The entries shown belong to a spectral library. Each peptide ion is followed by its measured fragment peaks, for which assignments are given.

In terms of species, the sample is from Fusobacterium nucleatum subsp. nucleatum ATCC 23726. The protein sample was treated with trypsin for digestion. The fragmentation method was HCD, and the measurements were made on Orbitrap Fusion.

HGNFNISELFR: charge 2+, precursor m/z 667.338
120.081 793 Imm-F
129.102 382
130.086 141
136.076 216
143.118 187
147.113 209
157.134 84
161.074 103
167.093 143 a2
169.134 104
171.113 142
173.128 117 IS-CO internal
173.452 300
175.119 629 y1
185.165 392
187.108 254
194.104 144
195.088 687 b2
197.129 208
199.181 185
201.123 328 IS internal
213.160 185
215.103 138
215.139 446 EL-CO internal
217.082 142 SE internal
219.150 163
227.175 106
228.134 155 NI internal
229.119 109
233.165 94
235.108 158
243.134 269 EL internal
244.093 104
257.161 94
258.145 108
262.119 142 NF internal
291.120 306 b3-H2O
299.172 155
303.113 116
305.162 83 y2-NH3
309.131 109 b3
312.156 118 ISE-H2O internal
330.166 106 ISE internal
428.206 90
435.272 215 y3
570.244 87 b5
651.347 252 y5
658.827 103 parent-NH3(2+)
764.432 160 y6
773.359 117
776.430 103
840.413 92
878.475 275 y7
905.442 100
920.428 161
989.565 161
990.567 250
1025.542 301 y8
1089.636 93
1117.526 148
1122.560 127 y9-NH3
1139.585 468 y9
1179.581 103 y10-NH3
1196.607 999 y10
Chance of being right: 0.99